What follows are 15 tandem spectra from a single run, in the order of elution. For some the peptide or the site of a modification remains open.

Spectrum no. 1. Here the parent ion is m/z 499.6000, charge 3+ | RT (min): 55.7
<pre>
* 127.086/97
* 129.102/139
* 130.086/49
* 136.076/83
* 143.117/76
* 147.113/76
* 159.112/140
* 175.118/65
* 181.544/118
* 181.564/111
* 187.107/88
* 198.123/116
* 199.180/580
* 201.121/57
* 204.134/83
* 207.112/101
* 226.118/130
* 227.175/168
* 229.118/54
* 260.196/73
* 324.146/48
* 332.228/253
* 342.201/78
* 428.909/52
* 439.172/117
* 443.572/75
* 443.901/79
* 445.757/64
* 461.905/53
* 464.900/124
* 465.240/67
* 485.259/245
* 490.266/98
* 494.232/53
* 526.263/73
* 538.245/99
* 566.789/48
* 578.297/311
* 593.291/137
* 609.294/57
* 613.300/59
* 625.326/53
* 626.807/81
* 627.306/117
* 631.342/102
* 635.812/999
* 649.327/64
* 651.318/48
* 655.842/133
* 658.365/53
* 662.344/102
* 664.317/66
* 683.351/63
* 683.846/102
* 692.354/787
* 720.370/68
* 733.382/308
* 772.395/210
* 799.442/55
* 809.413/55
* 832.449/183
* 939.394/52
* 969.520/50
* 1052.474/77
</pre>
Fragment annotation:
147.113: y1 +K
332.228: y2 +K[+57.0215]
662.344: y5 +NTD
733.382: y6 +A
832.449: y7 +V
969.520: y8 +H
485.259: y8^2
578.297: y9^2 +W
635.812: y10^2 +D
692.354: y11^2 +L
461.905: y11^3
227.175: b2 +IL
342.201: b3 +D
129.102: y1-H2O
130.086: y1-NH3
626.807: y10-H2O^2
683.351: y11-H2O^2
683.846: y11-NH3^2
199.180: a2
229.118: int LD
324.146: int WH
439.172: int DWH
627.306: y10-H2O^2 13C
Rank 1: ILDWHVANTDK[+57.0215]K
Est. probability: 75%
Not ruled out: n/a
Precursor neutral mass: 1495.778 Da

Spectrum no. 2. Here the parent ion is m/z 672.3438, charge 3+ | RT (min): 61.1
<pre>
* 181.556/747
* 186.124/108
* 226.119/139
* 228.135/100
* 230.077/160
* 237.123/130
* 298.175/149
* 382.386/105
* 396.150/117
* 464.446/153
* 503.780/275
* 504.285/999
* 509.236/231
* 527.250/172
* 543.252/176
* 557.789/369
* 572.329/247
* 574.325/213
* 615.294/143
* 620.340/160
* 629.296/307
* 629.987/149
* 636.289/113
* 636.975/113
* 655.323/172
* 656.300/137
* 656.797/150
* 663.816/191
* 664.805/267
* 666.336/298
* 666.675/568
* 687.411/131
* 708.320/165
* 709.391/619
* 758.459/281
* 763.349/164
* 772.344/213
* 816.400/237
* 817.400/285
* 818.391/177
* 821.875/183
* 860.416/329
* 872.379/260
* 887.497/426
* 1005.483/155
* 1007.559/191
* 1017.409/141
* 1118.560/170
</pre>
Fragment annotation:
574.325: y5
687.411: y6 +L
758.459: y7 +A
887.497: y8 +E
572.329: y10^2 +AK[+57.0215]
543.252: b4
872.379: b7 +AEE
629.296: b10^2 +AK[+57.0215]E
664.805: b11^2 +A
656.300: b11-NH3^2
666.336: parent-H2O^3
666.675: parent-NH3^3
656.797: b11-NH3^2 13C
Rank 1: ERQEAEEAK[+57.0215]EALLQASR
Est. probability: 40%
Not ruled out: n/a
Precursor neutral mass: 2014.010 Da

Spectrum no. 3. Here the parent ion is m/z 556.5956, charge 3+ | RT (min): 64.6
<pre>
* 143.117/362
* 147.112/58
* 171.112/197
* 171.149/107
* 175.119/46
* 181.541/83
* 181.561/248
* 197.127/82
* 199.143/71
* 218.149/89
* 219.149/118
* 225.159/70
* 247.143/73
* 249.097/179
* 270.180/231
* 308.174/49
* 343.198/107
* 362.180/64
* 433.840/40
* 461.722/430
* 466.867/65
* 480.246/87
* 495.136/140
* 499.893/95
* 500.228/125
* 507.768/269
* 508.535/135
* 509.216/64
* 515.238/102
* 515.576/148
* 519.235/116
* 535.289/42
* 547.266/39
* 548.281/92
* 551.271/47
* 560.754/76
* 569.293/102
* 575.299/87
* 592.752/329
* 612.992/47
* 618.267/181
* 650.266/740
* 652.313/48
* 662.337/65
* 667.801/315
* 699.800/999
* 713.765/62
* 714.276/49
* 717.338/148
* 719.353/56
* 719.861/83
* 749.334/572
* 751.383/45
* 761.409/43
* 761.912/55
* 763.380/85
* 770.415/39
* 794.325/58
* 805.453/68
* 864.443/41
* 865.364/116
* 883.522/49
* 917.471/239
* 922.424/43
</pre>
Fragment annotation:
175.119: y1 +R
461.722: y7^2
519.235: y8^2 +N[+0.9840]
592.752: y9^2 +M[+15.9949]
650.266: y10^2 +D
699.800: y11^2 +V
466.867: y11^3
749.334: y12^2 +V
499.893: y12^3
171.112: b2 +GL
270.180: b3 +V
560.754: y9-CH4SO^2
618.267: y10-CH4SO^2
667.801: y11-CH4SO^2
717.338: y12-CH4SO^2
143.117: a2
171.149: int VV-CO
199.143: int VV
500.228: y12^3 13C
Rank 1: GLVVDM[+15.9949]N[+0.9840]GFEEERR
Est. probability: 99%
Not ruled out: n/a
Mods: oxidation on M6 and deamidation on N7
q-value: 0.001
Precursor neutral mass: 1666.765 Da
Residues the ladder does not order: G1-L2, G8-R13

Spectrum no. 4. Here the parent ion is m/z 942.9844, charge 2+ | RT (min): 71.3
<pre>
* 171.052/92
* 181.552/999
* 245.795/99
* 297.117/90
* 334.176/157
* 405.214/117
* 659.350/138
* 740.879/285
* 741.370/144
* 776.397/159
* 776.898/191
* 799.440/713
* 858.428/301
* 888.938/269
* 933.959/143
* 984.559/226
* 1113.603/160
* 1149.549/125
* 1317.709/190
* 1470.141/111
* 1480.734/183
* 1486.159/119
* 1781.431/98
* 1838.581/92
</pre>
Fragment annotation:
799.440: y7
984.559: y8 +K[+57.0215]
1113.603: y9 +E
1317.709: y11 +GF
659.350: y11^2
1480.734: y12 +Y
740.879: y12^2
776.397: y13^2 +A
334.176: b3 +GIY
405.214: b4 +A
776.898: y13^2 13C
Rank 1: GIYAYGFEK[+57.0215]PSAIQQR
Est. probability: 40%
Not ruled out: n/a
Precursor neutral mass: 1883.954 Da

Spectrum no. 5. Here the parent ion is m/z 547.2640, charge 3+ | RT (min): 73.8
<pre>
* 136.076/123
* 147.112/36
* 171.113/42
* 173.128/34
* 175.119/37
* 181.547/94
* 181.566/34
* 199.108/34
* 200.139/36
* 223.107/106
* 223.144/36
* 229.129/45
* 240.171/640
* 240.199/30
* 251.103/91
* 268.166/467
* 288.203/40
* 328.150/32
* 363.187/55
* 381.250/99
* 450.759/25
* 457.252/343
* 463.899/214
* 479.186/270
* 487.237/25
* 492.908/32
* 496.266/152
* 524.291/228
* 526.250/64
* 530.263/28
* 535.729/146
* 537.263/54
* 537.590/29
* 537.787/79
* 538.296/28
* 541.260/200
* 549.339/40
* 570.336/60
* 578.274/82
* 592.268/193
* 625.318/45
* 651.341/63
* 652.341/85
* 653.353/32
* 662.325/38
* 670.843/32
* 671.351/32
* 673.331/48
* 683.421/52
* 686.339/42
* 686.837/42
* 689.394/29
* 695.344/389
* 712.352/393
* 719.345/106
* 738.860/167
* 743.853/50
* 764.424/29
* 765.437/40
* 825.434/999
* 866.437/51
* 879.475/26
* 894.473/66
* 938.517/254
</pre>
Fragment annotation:
175.119: y1 +R
457.252: y4 +PQG
229.129: y4^2
570.336: y5 +L
683.421: y6 +I
695.344: y12^2
463.899: y12^3
738.860: y13^2 +S
492.908: y13^3
251.103: b2 +YS
530.263: y9-H2O^2
686.339: y12-H2O^2
686.837: y12-NH3^2
223.107: a2
541.260: parent-H2O^3
136.076: imm. Y
Rank 1: YSPNTQVEILPQGR plus a calcium ion in place of two protons (+37.947 Da), site not determined
Est. probability: 40%
Not ruled out: n/a
Precursor neutral mass: 1638.770 Da

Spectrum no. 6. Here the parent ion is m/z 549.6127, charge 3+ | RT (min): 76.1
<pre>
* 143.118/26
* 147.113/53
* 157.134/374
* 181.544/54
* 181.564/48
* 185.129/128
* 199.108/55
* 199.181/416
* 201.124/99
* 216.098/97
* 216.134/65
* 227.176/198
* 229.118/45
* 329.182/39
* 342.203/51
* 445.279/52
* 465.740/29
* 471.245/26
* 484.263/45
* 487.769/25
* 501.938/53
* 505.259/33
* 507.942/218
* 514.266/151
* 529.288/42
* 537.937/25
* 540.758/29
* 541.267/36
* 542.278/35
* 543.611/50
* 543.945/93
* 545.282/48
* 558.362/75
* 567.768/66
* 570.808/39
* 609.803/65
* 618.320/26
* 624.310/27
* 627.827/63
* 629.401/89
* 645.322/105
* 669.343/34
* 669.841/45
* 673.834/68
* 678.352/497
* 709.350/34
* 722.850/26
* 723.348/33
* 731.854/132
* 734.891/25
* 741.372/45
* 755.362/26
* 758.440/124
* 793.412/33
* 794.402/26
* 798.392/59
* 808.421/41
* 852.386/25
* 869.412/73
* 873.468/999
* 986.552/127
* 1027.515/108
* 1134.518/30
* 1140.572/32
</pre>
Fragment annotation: -
Rank 1: unassigned
Precursor neutral mass: 1645.816 Da

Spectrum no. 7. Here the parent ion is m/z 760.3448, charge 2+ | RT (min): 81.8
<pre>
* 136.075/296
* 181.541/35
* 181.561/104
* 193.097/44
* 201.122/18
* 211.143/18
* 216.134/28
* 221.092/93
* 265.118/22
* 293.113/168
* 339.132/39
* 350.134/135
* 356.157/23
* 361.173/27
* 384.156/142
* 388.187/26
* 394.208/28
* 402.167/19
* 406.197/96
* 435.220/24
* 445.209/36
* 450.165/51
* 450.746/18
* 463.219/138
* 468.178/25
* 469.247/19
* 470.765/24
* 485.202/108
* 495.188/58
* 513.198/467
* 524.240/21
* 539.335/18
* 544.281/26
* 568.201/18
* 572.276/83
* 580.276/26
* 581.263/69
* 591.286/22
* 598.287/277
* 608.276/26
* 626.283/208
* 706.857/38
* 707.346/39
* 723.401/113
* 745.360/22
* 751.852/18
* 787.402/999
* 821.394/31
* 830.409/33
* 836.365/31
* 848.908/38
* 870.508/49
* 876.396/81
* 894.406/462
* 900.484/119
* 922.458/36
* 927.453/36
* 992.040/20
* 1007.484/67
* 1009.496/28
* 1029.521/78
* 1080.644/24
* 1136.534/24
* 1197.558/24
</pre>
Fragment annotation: -
Rank 1: no confident match
Precursor neutral mass: 1518.675 Da

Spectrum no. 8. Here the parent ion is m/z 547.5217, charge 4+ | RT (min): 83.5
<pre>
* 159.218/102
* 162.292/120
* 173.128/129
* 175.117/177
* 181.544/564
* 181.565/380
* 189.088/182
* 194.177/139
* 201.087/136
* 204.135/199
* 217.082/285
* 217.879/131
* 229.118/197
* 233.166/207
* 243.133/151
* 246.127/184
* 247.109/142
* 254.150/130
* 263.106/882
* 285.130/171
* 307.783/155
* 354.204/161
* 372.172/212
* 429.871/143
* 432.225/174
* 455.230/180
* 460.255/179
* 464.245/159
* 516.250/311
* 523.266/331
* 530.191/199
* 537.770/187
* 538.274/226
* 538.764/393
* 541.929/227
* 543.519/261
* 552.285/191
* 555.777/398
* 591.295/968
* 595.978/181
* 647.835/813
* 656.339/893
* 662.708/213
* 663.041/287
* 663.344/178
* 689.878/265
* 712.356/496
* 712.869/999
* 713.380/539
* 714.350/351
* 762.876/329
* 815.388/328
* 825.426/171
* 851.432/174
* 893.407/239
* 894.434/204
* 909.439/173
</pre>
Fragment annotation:
555.777: y8^2
591.295: y9^2 +A
647.835: y10^2 +L
432.225: y10^3
712.356: y11^2 +E
762.876: y12^2 +T
516.250: b4
893.407: b7 +FTE
663.344: y5-H2O
246.127: a2
Rank 1: C[+57.0215]LELFTELAEDK[+57.0215]ENYKK
Est. probability: 15%
Not ruled out: C[+57.0215]LELFTELAE[+57.0215]DKENYKK (10%); C[+57.0215]LELFTELAED[+57.0215]KENYKK (5%)
Precursor neutral mass: 2186.058 Da

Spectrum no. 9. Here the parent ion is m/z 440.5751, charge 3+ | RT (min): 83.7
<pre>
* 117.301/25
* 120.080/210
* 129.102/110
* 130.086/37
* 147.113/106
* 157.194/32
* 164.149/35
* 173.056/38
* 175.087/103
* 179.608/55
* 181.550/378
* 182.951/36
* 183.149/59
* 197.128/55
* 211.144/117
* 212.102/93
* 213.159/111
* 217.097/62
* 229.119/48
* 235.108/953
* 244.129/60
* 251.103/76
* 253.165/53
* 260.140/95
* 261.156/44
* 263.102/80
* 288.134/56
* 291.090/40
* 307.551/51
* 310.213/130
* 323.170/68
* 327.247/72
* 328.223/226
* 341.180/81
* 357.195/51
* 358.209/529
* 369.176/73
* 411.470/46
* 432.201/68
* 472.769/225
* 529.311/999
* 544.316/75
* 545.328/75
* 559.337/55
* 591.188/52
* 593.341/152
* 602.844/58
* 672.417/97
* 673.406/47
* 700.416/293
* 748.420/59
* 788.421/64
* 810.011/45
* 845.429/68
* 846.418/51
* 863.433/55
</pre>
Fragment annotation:
147.113: y1 +K
261.156: y2 +N
358.209: y3 +P
179.608: y3^2
472.769: y8^2
529.311: y9^2 +L
602.844: y10^2 +F
263.102: b2 +DF
863.433: b7
129.102: y1-H2O
130.086: y1-NH3
244.129: y2-NH3
341.180: y3-NH3
845.429: b7-H2O
846.418: b7-NH3
235.108: a2
197.128: int VP
212.102: int PN
120.080: imm. F
Rank 1: DFLRPFSVPNK
Est. probability: 99%
Not ruled out: n/a
Mods: none
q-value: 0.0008
Precursor neutral mass: 1318.703 Da
Cleavage: one end was not made by the enzyme
Residues the ladder does not order: R4-S7

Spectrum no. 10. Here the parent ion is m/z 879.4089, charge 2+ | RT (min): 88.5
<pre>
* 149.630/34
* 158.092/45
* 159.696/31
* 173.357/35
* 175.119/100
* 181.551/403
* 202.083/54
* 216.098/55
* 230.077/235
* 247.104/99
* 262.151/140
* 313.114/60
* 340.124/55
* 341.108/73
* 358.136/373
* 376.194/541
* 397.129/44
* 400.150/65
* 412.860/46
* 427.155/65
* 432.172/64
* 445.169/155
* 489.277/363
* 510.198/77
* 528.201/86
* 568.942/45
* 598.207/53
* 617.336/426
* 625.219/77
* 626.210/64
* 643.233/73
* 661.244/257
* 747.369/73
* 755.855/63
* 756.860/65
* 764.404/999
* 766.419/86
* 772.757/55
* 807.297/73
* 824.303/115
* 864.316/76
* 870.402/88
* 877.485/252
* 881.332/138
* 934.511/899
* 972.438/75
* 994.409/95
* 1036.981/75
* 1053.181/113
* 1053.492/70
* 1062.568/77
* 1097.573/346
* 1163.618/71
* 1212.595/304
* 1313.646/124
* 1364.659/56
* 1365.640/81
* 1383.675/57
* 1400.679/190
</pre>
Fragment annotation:
175.119: y1 +R
262.151: y2 +S
376.194: y3 +N
489.277: y4 +I
617.336: y5 +Q
764.404: y6 +F
877.485: y7 +I
934.511: y8 +G
1097.573: y9 +Y
1212.595: y10 +D
1313.646: y11 +T
1400.679: y12 +S
230.077: b2 +[+57.0215]-GD
358.136: b3 +Q
445.169: b4 +S
661.244: b6 +TD
824.303: b7 +Y
881.332: b8 +G
994.409: b9 +I
158.092: y1-NH3
340.124: b3-H2O
341.108: b3-NH3
427.155: b4-H2O
528.201: b5-H2O
643.233: b6-H2O
202.083: a2
870.402: parent-H2O^2
216.098: int QS
432.172: int DQST
Rank 1: [+57.0215]-GDQSTDYGIFQINSR
Est. probability: 70%
Not ruled out: n/a
Precursor neutral mass: 1756.803 Da

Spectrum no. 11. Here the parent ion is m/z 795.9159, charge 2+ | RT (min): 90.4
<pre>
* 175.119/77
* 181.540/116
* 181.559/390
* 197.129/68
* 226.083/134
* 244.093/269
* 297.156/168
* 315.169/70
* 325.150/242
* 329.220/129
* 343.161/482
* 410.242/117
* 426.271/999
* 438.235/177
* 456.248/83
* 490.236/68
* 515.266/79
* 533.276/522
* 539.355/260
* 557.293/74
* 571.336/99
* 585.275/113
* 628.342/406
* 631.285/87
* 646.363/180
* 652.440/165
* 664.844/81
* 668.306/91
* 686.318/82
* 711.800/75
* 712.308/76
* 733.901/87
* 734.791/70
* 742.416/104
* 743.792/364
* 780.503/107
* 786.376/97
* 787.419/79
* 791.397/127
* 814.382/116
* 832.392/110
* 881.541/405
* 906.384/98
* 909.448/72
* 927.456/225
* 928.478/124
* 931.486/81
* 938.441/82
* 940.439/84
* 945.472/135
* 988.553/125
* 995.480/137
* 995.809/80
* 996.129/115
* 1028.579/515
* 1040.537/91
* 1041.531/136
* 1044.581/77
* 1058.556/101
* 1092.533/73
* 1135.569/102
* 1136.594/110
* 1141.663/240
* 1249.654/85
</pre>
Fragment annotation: -
Rank 1: no confident match
Precursor neutral mass: 1589.817 Da

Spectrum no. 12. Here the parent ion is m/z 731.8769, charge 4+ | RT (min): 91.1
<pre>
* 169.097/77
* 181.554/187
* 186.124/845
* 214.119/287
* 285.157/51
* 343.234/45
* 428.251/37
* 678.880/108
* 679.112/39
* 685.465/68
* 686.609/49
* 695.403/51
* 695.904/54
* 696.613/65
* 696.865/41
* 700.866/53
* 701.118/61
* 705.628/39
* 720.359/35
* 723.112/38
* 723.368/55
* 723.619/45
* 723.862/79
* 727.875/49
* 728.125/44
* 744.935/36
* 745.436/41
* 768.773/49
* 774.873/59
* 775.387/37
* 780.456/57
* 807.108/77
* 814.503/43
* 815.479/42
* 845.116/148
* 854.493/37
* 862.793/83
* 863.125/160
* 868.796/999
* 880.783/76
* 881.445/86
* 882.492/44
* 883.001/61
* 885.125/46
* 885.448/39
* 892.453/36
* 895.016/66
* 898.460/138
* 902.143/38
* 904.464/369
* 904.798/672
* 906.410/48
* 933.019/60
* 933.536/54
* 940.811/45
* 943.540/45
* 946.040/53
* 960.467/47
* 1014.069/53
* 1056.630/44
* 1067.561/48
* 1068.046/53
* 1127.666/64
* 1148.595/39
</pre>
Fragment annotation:
685.465: y6
343.234: y6^2
814.503: y7 +E
943.540: y8 +E
1056.630: y9 +L
1127.666: y10 +A
1067.561: y19^2
880.783: y23^3
904.464: y24^3 +A
214.119: b2 +NV
285.157: b3 +A
780.456: y14-H2O^2
186.124: a2
904.798: y24^3 13C
Rank 1: NVADDYIH[+15.9949]TAAC[+57.0215]LHSLALEEPTVIKK
Est. probability: 20%
Not ruled out: NVADDYIHTAAC[+57.0215]LH[+15.9949]SLALEEPTVIKK (20%)
Precursor neutral mass: 2923.478 Da

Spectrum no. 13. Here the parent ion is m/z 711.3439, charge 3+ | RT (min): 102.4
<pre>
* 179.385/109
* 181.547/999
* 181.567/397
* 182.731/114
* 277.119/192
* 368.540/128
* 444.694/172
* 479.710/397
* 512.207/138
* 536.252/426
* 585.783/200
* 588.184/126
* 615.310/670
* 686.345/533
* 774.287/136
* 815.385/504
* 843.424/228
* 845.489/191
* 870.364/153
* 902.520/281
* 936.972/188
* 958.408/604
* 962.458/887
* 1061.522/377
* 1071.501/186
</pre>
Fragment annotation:
615.310: y5
686.345: y6 +A
815.385: y7 +E
962.458: y8 +F
1061.522: y9 +V
774.287: b7
958.408: b9 +LA
1071.501: b10 +L
277.119: int FE
Rank 1: AE[+57.0215]DNADTLALVFEAPNQEK
Est. probability: 10%
Not ruled out: AEDNAD[+57.0215]TLALVFEAPNQEK (10%); AED[+57.0215]NADTLALVFEAPNQEK (10%)
Precursor neutral mass: 2131.010 Da

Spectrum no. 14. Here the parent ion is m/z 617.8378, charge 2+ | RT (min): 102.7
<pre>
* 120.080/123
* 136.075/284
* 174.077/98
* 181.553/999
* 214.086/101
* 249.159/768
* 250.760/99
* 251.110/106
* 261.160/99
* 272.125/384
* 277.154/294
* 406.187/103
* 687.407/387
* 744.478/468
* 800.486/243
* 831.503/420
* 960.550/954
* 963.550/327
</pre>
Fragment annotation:
687.407: y6
800.486: y7 +I
963.550: y8 +Y
272.125: b3 +DGV
136.075: imm. Y
Rank 1: DGVYILD[+57.0215]LAAK
Est. probability: 30%
Not ruled out: DGVYILDLAAK[+57.0215] (5%)
Precursor neutral mass: 1233.661 Da

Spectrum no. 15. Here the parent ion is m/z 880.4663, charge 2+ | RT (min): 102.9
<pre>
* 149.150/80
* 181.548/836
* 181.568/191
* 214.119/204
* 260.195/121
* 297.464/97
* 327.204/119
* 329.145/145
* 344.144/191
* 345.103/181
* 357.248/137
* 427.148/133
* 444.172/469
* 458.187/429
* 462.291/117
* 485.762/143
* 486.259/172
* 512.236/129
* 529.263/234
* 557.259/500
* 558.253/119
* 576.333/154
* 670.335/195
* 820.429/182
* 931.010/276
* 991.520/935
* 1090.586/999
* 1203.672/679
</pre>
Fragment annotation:
260.195: y2 +LK
462.291: y4 +TT
576.333: y5 +N
991.520: y8 +NW[+15.9949]V
1090.586: y9 +V
1203.672: y10 +I
214.119: b2 +VN
329.145: b3 +D
444.172: b4 +D
557.259: b5 +I
670.335: b6 +I
427.148: b4-NH3
529.263: a5
327.204: int IVN
344.144: int DDI
345.103: int NDD
458.187: int NDDI
Rank 1: VNDDIIVNW[+15.9949]VNTTLK
Est. probability: 70%
Not ruled out: n/a
Precursor neutral mass: 1758.918 Da

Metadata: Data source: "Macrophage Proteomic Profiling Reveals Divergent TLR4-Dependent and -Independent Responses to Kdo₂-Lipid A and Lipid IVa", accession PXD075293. Sample species: Mus musculus. Digestion was done with trypsin. Spectra were acquired by HCD fragmentation; the instrument was LTQ Orbitrap Elite.